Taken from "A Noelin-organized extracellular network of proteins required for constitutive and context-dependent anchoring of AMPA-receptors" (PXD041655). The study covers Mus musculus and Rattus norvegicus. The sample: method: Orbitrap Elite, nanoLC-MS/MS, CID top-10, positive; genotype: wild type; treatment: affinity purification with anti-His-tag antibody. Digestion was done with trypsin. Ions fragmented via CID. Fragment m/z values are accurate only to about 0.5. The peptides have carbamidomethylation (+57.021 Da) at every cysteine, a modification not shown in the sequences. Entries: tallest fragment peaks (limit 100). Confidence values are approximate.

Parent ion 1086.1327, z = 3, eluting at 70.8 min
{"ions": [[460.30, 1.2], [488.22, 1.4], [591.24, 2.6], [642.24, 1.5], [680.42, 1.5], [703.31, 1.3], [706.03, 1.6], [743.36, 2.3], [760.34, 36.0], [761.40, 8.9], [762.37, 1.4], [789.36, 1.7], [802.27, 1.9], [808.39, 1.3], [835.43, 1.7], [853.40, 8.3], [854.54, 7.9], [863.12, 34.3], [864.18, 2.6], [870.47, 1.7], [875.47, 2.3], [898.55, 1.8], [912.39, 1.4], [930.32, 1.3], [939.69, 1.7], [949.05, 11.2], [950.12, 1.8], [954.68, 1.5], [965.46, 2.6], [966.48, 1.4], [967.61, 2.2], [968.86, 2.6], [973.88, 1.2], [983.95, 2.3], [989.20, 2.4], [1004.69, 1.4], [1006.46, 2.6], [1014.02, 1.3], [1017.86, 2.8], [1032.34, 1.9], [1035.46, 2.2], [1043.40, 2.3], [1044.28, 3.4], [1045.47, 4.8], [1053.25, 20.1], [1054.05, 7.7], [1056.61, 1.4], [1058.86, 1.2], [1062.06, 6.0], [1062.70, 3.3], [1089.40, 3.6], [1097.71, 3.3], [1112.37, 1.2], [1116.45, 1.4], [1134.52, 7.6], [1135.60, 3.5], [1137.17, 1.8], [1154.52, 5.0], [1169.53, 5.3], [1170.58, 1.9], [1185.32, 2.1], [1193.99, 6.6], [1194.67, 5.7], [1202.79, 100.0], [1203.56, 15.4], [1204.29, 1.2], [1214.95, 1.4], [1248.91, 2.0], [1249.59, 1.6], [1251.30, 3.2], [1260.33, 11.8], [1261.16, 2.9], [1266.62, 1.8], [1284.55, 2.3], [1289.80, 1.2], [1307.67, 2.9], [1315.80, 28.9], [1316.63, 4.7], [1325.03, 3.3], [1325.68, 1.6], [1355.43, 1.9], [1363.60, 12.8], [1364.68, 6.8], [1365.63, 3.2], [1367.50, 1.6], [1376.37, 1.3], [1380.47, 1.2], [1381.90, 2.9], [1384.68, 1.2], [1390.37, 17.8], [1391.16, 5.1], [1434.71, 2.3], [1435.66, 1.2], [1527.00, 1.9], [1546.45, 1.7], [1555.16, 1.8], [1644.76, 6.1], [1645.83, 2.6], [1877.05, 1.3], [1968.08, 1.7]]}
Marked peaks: 591.24 -> b5-H2O+ | 743.36 -> y6-NH3+ | 760.34 -> y6+ | 761.40 -> y6+ M+1 | 853.40 -> b7+ | 863.12 -> y13++ | 875.47 -> y7+ | 949.05 -> y15++ | 1006.46 -> y8+ | 1045.47 -> b9-H2O+ | 1053.25 -> y17-H2O++ | 1062.06 -> y17++ | 1097.71 -> y18++ | 1134.52 -> b10+ | 1135.60 -> b10+ M+1 | 1169.53 -> y9+ | 1170.58 -> y9+ M+1 | 1202.79 -> y20++ | 1260.33 -> y21++ | 1315.80 -> y22-H2O++ | 1390.37 -> y23++
Interpretation: FGSWMT[Formyl]DPLAPEGDNRVWYMDGYHNNR - medium, 80%; alternatively FGS[Formyl]WMTDPLAPEGDNRVWYMDGYHNNR - very low, 10%
The site of the modification is ambiguous.